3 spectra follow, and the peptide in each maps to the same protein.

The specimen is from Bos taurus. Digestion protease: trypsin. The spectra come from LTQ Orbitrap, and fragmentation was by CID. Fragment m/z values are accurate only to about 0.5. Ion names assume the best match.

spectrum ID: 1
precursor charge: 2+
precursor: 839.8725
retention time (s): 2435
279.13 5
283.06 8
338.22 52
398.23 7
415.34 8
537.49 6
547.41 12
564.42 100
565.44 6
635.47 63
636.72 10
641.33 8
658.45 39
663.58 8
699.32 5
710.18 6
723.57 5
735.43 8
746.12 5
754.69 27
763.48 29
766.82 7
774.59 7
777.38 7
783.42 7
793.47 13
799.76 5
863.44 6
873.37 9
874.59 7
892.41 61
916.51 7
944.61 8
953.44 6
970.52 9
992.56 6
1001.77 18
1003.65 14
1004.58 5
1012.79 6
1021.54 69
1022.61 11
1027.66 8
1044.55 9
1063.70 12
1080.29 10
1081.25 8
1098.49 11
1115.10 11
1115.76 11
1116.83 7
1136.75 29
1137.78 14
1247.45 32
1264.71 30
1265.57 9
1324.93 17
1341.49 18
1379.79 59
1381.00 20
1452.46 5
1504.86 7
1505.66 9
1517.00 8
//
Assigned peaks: 338.22 is y2, 564.42 is y4, 635.47 is y5, 763.48 is y6, 892.41 is y7, 1021.54 is y8, 1136.75 is y9, 1264.71 is y10, 1379.79 is y11, 754.69 is y12++, 415.34 is b4, 658.45 is b6, 916.51 is b8, 1044.55 is b9, 1115.76 is b10, 1341.49 is b12, 1504.86 is b13, 547.41 is y4-NH3, 1003.65 is y8-H2O, 398.23 is b4-NH3, 641.33 is b6-NH3, 1027.66 is b9-NH3, 1098.49 is b10-NH3, 565.44 is y4 isotope, 1022.61 is y8 isotope, 1116.83 is b10 isotope, 1137.78 is y9 isotope, 1265.57 is y10 isotope
Likeliest peptide: NGKDQDEEQAPEYR (almost certain, 99%)

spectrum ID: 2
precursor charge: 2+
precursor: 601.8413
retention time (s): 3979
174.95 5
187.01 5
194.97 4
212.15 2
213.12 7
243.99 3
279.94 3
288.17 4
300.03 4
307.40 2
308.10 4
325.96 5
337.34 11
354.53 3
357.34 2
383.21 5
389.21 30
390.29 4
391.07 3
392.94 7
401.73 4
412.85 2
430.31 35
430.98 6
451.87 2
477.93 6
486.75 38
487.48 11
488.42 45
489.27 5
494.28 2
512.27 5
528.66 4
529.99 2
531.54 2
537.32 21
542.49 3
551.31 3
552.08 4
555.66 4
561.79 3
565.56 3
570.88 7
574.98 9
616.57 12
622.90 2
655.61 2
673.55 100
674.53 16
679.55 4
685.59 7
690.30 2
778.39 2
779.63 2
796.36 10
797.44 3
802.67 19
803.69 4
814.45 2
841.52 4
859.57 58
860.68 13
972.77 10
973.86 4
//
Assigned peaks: 288.17 is y2, 389.21 is y3, 488.42 is y4, 616.57 is y5, 673.55 is y6, 337.34 is y6++, 802.67 is y7, 859.57 is y8, 430.31 is y8++, 972.77 is y9, 486.75 is y9++, 537.32 is y10++, 814.45 is b8, 655.61 is y6-H2O, 841.52 is y8-H2O, 213.12 is b2-H2O, 383.21 is b4-H2O, 512.27 is b5-H2O, 796.36 is b8-H2O, 390.29 is y3 isotope, 489.27 is y4 isotope, 674.53 is y6 isotope, 803.69 is y7 isotope, 860.68 is y8 isotope, 973.86 is y9 isotope
Likeliest peptide: ETIGEGKVTLR (almost certain, 99%)

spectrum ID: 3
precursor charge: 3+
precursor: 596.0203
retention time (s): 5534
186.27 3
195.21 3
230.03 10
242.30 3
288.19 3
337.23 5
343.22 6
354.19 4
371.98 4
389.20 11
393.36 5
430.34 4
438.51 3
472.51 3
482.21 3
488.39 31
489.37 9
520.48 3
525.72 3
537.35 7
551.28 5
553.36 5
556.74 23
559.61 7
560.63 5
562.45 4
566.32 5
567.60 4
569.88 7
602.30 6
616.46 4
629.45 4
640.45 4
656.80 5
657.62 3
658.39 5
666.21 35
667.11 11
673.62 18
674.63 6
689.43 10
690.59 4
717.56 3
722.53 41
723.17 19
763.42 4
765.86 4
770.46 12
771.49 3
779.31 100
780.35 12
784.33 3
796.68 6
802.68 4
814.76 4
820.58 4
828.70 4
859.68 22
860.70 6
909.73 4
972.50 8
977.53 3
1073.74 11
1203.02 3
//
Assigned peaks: 288.19 is y2, 389.20 is y3, 488.39 is y4, 616.46 is y5, 673.62 is y6, 802.68 is y7, 859.68 is y8, 430.34 is y8++, 972.50 is y9, 1073.74 is y10, 537.35 is y10++, 666.21 is y12++, 722.53 is y13++, 779.31 is y14++, 230.03 is b2, 343.22 is b3, 566.32 is b5-H2O, 770.46 is y14-NH3++ or y14-H2O++, 489.37 is y4 isotope, 674.63 is y6 isotope, 860.70 is y8 isotope
Likeliest peptide: TQLLKETIGEGKVTLR (almost certain, 99%)

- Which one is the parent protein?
  Myelin-oligodendrocyte glycoprotein (MOG, P55803).

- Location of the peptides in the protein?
  NGKDQDEEQAPEYR (81-94), TQLLKETIGEGKVTLR (97-112), ETIGEGKVTLR (102-112).

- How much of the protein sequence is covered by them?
  12% of the sequence (30 out of 246 residues).